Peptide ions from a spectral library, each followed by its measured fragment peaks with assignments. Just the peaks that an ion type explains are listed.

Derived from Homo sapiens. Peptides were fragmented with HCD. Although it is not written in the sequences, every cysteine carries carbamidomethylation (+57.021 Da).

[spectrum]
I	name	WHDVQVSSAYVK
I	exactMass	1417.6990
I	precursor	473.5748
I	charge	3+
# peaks
• pk 110.072 5.9 "imm H"
• pk 129.103 13.4 "y1-H2O"
• pk 130.086 8.1 "y1-NH3"
• pk 136.076 23.3 "imm Y"
• pk 147.076 4.7 "internal SS-CO"
• pk 147.113 20.1 "y1"
• pk 157.061 4.2 "internal SS-H2O"
• pk 159.092 6.9 "imm W"
• pk 175.071 4.6 "internal SS"
• pk 187.108 6.2 "internal VS"
• pk 207.113 4.5 "internal AY-CO"
• pk 228.098 9.6 "internal SSA-H2O"
• pk 235.108 6.6 "internal AY"
• pk 246.109 10.0 "internal SSA"
• pk 246.181 28.0 "y2"
• pk 253.093 8.3 "internal HD"
• pk 322.140 19.8 "internal SAY"
• pk 324.145 45.4 "b2"
• pk 333.654 11.8 "b5++"
• pk 352.162 10.2 "internal HDV"
• pk 409.172 18.5 "internal SSAY"
• pk 409.244 22.2 "y3"
• pk 439.173 44.0 "b3"
• pk 510.247 11.4 "a4"
• pk 538.242 53.7 "b4"
• pk 567.314 48.7 "y5"
• pk 636.338 5.3 "y6-H2O"
• pk 638.303 7.1 "a5"
• pk 648.290 4.7 "b5-H2O"
• pk 649.275 14.1 "b5-NH3"
• pk 654.346 100.0 "y6"
• pk 666.300 64.1 "b5"
• pk 748.338 4.2 "b6-NH3"
• pk 753.416 30.0 "y7"
• pk 765.366 9.4 "b6"
Confidence: near certain

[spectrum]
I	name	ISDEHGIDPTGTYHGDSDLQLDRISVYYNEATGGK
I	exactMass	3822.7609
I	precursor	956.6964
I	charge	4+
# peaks
• pk 129.102 36.7 "y1-H2O"
• pk 136.076 60.0 "imm Y"
• pk 147.113 32.0 "y1"
• pk 195.088 12.3 "internal HG"
• pk 201.124 11.4 "b2"
• pk 204.135 32.9 "y2"
• pk 261.156 66.6 "y3"
• pk 267.109 15.7 "internal EH"
• pk 316.151 21.0 "b3"
• pk 362.204 72.1 "y4"
• pk 423.200 21.7 "internal HGID"
• pk 433.241 42.4 "y5"
• pk 441.176 12.6 "internal YYN"
• pk 469.169 12.6 "internal SDEH"
• pk 554.257 43.1 "a5"
• pk 562.285 13.6 "y6"
• pk 582.252 46.3 "b5"
• pk 639.274 39.6 "b6"
• pk 676.329 13.7 "y7"
• pk 729.374 18.8 "y13++"
• pk 752.359 27.9 "b7"
• pk 762.347 13.6 "b14++"
• pk 813.391 24.6 "y22+++"
• pk 813.726 61.9 "y22+++ isotope"
• pk 839.392 24.2 "y8"
• pk 849.380 11.7 "b8-H2O"
• pk 867.385 100.0 "b8"
• pk 949.399 12.8 "b18++"
• pk 952.199 12.7 "parent-H2O++++"
• pk 952.446 18.2 "parent-NH3++++"
• pk 952.701 19.8 "parent-NH3++++ isotope"
• pk 964.004 23.7 "y17++"
• pk 986.470 45.2 "y27+++"
• pk 995.802 10.4 "b27+++"
• pk 1002.460 19.9 "y9"
• pk 1065.027 22.5 "y19++"
• pk 1081.517 12.3 "y30+++"
• pk 1081.849 29.4 "y30+++ isotope"
• pk 1151.053 47.6 "y21++"
• pk 1205.553 12.5 "b12-H2O"
• pk 1219.583 30.2 "y22++"
• pk 1220.085 66.6 "y22++ isotope"
• pk 1223.561 11.0 "b12"
• pk 1368.618 11.4 "b13-H2O"
• pk 1386.619 20.0 "b13"
Confidence: near certain